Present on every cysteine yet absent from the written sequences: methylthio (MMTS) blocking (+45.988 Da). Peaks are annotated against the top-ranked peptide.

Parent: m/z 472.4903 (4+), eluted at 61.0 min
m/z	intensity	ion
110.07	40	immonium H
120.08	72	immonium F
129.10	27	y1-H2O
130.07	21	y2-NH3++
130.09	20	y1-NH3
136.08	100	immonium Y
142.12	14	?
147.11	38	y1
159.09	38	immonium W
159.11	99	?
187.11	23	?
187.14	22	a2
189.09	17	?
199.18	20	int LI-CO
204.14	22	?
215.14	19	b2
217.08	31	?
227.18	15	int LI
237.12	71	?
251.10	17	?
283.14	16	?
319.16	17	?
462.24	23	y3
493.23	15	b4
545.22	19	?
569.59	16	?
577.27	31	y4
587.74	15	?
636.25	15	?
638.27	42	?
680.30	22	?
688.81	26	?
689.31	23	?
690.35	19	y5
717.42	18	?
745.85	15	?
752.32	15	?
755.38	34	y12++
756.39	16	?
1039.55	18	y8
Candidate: LTYDFAHHVLIDWEK
Est. probability: 0.99
Formula: C90H127N21O24; Calculated mass: 1885.9363 Da; Intensity explained: 50%; Bonds covered: 8 of 14; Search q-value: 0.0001; Species: Saccharomyces cerevisiae; Neutral mass: 1885.932 Da; Order not shown by the fragments: L1-T2, F5-H7, H8-L10, W13-E14

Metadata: Sample source (organism): Saccharomyces cerevisiae. Sample details: material: mitochondria; method: Orbitrap Exploris 480, DDA positive mode. The protease here was trypsin.